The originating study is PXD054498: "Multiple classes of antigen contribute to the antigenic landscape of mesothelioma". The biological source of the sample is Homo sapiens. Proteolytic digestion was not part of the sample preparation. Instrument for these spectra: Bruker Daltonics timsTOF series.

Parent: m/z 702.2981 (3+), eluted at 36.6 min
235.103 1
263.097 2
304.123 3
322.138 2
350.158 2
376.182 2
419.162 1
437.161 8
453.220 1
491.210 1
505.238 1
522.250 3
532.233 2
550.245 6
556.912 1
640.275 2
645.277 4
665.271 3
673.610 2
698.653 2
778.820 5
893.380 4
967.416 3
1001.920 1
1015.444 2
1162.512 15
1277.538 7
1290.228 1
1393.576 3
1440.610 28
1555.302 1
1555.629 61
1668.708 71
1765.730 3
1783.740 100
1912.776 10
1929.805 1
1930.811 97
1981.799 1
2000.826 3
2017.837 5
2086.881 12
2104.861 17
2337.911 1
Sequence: SSFDLDYDFQRDYYDR 0.99
Mods: none; Molecular formula: C94H125N23O33; Theoretical neutral mass: 2103.8810 Da; Backbone bonds with an ion: 8 of 15; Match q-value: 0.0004; Species: Homo sapiens; Precursor neutral mass: 2103.872 Da; Stretches of unproven order: S2-F3, Q10-R16
Marked peaks: y7 at 1015.444 | y8 at 1162.512 | y9 at 1277.538 | y10 at 1440.610 | y11 at 1555.629 | y12 at 1668.708 | y13 at 1783.740 | y15 at 2017.837 | b3 at 322.138 | b4 at 437.161 | b5 at 550.245 | b6 at 665.271 | y13-H2O at 1765.730 | y15-NH3 at 2000.826 | b3-H2O at 304.123 | b5-H2O at 532.233 | b15-H2O at 1912.776 | a5 at 522.250 | precursor at 2104.861 | internal-SF at 235.103 | internal-FD at 263.097 | internal-FDL at 376.182 | internal-FDLD at 491.210